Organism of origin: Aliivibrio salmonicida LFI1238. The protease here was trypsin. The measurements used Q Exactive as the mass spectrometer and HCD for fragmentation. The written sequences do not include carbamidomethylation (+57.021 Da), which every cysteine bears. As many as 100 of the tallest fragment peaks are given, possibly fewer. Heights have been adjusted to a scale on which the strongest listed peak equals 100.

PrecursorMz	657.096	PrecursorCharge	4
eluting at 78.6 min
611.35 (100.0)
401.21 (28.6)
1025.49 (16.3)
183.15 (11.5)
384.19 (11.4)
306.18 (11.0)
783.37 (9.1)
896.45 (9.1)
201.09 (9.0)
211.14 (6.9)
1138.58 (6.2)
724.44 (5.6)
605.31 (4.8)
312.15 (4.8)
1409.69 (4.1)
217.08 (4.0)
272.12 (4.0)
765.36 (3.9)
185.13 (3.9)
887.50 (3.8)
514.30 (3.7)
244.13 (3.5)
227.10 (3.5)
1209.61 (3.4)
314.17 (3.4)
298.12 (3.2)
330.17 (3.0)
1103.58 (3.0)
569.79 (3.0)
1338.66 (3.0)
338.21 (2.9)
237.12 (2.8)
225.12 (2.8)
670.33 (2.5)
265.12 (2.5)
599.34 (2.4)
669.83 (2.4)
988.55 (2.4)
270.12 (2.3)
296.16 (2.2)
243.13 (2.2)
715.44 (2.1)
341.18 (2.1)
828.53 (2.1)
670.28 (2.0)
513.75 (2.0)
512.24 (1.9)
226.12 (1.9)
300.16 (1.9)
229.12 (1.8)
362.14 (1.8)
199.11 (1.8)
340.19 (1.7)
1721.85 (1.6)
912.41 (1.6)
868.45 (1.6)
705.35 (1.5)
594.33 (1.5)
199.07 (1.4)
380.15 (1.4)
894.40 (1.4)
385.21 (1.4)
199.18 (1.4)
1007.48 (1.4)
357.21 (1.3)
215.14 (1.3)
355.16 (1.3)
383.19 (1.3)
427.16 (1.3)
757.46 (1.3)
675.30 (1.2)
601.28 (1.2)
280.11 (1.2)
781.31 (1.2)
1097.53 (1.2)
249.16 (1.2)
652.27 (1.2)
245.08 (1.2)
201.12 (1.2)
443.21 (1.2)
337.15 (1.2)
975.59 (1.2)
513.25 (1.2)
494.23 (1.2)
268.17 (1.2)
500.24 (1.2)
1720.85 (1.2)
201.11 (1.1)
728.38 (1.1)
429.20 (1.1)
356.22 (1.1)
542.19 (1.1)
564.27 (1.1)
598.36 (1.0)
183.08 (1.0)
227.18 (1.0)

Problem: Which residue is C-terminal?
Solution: The residue is arginine (R).

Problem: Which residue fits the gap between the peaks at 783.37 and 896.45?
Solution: The step is 113.08; leucine or isoleucine (L/I) has residue mass 113.08 and matches it.

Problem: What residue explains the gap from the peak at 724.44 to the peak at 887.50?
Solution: Difference 163.06, in line with tyrosine (Y) (residue mass 163.06).

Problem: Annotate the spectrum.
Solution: 611.35 is y_5 | 401.21 is y_3 | 1025.49 is b_8 | 183.15 is IP-28 internal | 384.19 is y_3-17 | 306.18 is y_5(2+) | 783.37 is b_6 | 896.45 is b_7 | 201.09 is AE internal | 211.14 is IP internal | 1138.58 is b_9 | 724.44 is y_6 | 605.31 is b_10(2+) | 312.15 is LDT-18 internal | 1409.69 is b_12 | 217.08 is DT internal | 272.12 is AEA internal | 765.36 is b_6-18 | 185.13 is LA internal | 887.50 is y_7 | 514.30 is y_4 | 244.13 is DK internal | 227.10 is PE internal | 1209.61 is b_10 | 314.17 is ELA internal | 298.12 is b_2 | 330.17 is LDT internal | 1103.58 is y_9 | 569.79 is b_9(2+) | 1338.66 is b_11 | 338.21 is IIE-18 internal | 237.12 is TY-28 internal | 225.12 is IE-18 internal | 670.33 is b_11(2+) M+1 | 265.12 is TY internal | 669.83 is b_11(2+) | 988.55 is y_8 | 270.12 is a_2 | 296.16 is ELA-18 internal | 243.13 is IE internal | 670.28 is b_5 | 300.16 is ALD internal | 229.12 is LD internal | 362.14 is DTY-18 internal | 199.11 is PE-28 internal | 340.19 is LPE internal | 1721.85 is b_15-18 M+1 | 868.45 is a_7 | 705.35 is b_12(2+) | 594.33 is y_5-17 | 199.07 is DT-18 internal | 380.15 is DTY internal | 385.21 is LAEA internal | 199.18 is II-28 internal | 1007.48 is b_8-18 | 357.21 is DKI internal | 215.14 is IE-28 internal | 427.16 is b_3 | 280.11 is b_2-18 | 652.27 is b_5-18 | 245.08 is ED internal | 201.12 is LD-28 internal | 443.21 is ELAE internal | 513.25 is b_8(2+) | 1720.85 is b_15-18 | 201.11 is y_3(2+) | 429.20 is EALD internal | 356.22 is IIE internal | 542.19 is b_4 | 183.08 is AE-18 internal | 227.18 is II internal

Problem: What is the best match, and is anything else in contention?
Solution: [-17.0265]-QWEDKIIELAEALDTYIPLPER, 99%

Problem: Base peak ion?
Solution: The peak at m/z 611.35 is y_5: the last 5 residues (PLPER), charge 1+.

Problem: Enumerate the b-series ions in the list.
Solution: b2, b3, b4, b5, b6, b7, b8, b9, b10, b11 and b12.

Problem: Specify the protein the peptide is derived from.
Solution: Elongation factor Tu (tuf, B6ENS0), residues 184 to 205.